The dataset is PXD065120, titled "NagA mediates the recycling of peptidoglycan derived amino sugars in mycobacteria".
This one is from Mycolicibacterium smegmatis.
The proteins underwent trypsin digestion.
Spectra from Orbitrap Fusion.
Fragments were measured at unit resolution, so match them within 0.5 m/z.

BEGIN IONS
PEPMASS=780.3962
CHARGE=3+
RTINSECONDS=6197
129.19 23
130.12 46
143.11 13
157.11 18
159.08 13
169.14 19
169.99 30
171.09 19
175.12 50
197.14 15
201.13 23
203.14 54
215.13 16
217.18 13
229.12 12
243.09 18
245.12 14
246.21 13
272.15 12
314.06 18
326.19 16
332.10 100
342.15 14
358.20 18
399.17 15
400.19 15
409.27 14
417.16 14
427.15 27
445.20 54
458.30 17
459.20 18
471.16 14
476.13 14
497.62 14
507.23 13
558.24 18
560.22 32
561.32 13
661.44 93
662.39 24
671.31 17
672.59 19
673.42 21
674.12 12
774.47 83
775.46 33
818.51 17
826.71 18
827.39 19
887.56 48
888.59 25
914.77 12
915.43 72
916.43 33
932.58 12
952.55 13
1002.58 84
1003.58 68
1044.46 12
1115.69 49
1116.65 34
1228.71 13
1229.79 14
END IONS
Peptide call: GLPVEKDLVVNMEPFFDAYR (confident, 99%)
Modifications: none | Precursor mass error: +0.0 ppm | Explained intensity: 21% | Cleavages seen: 6 of 19
Interpreted peaks: a2 143.11, y1-H2O 157.11, y1 175.12, y3 409.27, y7²⁺ 458.30, y4-NH3 507.23, y5 671.31, precursor-H2O³⁺ 774.47, y6 818.51, y7 915.43, y7 13C 916.43, y8 1044.46